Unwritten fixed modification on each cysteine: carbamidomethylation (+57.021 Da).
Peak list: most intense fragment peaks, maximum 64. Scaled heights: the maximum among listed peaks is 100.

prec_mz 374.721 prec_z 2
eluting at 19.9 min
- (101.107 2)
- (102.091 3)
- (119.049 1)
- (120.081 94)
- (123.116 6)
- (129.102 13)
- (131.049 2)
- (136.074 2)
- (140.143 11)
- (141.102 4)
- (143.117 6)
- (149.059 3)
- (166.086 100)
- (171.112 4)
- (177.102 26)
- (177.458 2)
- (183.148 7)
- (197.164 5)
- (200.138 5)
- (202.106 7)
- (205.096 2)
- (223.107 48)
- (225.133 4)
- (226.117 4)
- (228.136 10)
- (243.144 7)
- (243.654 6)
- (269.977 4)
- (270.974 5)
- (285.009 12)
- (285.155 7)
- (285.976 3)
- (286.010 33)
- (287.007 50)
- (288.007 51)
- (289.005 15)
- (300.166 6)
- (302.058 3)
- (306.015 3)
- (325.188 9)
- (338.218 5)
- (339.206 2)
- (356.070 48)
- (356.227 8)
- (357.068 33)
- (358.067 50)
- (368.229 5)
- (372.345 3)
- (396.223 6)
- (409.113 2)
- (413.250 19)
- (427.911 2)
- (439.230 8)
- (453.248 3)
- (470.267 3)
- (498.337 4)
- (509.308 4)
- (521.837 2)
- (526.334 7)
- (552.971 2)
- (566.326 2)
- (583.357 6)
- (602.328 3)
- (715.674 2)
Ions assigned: y1 at 166.086 | y2 at 223.107 | b2 at 243.144 | b3 at 356.227 | b4 at 413.250 | b5 at 526.334 | b6 at 583.357 | y2-H2O at 205.096 | b2-H2O at 225.133 | b2-NH3 at 226.117 | b3-H2O at 338.218 | b3-NH3 at 339.206 | b4-NH3 at 396.223 | b5-NH3 at 509.308 | b6-NH3 at 566.326 | a1 at 101.107 | a5 at 498.337 | internal-GLG at 228.136 | internal-NIG at 285.155 | imm. F at 120.081
Interpretation: KNIGLGF
Posterior probability: 99%
Bonds covered: 5 of 6; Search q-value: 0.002; Order taken from the database: K1-N2

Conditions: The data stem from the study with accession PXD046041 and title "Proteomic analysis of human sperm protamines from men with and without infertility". The analysed material came from Homo sapiens. The sample: material: sperm; extract: acid-extracted protamines, gel bands of protamine 1 and 2. The peptides result from digestion with chymotrypsin. For these measurements the instrument was Orbitrap Fusion Lumos.